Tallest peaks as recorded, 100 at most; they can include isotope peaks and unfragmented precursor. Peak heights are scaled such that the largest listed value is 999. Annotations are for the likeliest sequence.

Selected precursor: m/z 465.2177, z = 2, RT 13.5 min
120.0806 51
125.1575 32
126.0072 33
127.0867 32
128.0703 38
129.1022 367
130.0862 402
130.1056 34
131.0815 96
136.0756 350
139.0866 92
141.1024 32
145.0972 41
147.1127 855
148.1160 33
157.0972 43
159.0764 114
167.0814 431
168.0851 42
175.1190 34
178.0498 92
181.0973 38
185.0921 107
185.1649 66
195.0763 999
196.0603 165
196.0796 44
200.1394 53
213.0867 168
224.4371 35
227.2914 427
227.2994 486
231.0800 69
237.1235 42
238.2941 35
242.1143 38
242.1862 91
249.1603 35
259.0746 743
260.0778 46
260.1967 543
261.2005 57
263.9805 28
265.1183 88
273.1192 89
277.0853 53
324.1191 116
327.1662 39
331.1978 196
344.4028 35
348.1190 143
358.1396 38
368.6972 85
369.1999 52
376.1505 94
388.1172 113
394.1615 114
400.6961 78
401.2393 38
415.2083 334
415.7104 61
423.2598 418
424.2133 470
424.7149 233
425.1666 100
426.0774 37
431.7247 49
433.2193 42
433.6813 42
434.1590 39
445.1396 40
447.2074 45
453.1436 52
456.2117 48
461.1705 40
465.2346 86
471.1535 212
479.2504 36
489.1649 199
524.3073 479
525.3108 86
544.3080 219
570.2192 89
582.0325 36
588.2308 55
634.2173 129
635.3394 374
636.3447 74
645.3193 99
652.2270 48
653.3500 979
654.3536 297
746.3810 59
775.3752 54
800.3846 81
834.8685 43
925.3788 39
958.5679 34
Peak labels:
mz,ion
147.1127,y1 +K
260.1967,y2 +L
423.2598,y3 +Y
524.3073,y4 +T
653.3500,y5 +E
800.3846,y6 +M[Oxidation]
400.6961,y6 2+
277.0853,b2 +EM[Oxidation]
129.1022,y1-H2O
130.0862,y1-NH3
242.1862,y2-H2O
635.3394,y5-H2O
368.6972,y6-CH4SO 2+
213.0867,b2-CH4SO
259.0746,b2-H2O
388.1172,b3-H2O
489.1649,b4-H2O
652.2270,b5-H2O
433.2193,precursor-CH4SO 2+
456.2117,precursor-H2O 2+
237.1235,internal-TY-CO
265.1183,internal-TY
376.1505,internal-ETY-H2O
394.1615,internal-ETY
136.0756,imm. Y
130.1056,y1-H2O isotope
148.1160,y1 isotope
260.0778,b2-H2O isotope
261.2005,y2 isotope
369.1999,y6-CH4SO 2+ isotope
525.3108,y4 isotope
636.3447,y5-H2O isotope
654.3536,y5 isotope
Possible peptides:
* EM[Oxidation]ETYLK (prob. 99%)
Modified residues: oxidation on M2
Elemental formula: C40H64N8O15S
Bonds covered: 6 of 6
Organism: Homo sapiens
Measured neutral mass: 928.421 Da
Residues whose order the peaks leave open: none

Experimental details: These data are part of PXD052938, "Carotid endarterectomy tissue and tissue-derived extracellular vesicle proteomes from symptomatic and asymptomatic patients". The analysed material came from Homo sapiens. The proteins underwent trypsin digestion. Mass spectrometer: Orbitrap Exploris 480. Fragmentation method: HCD.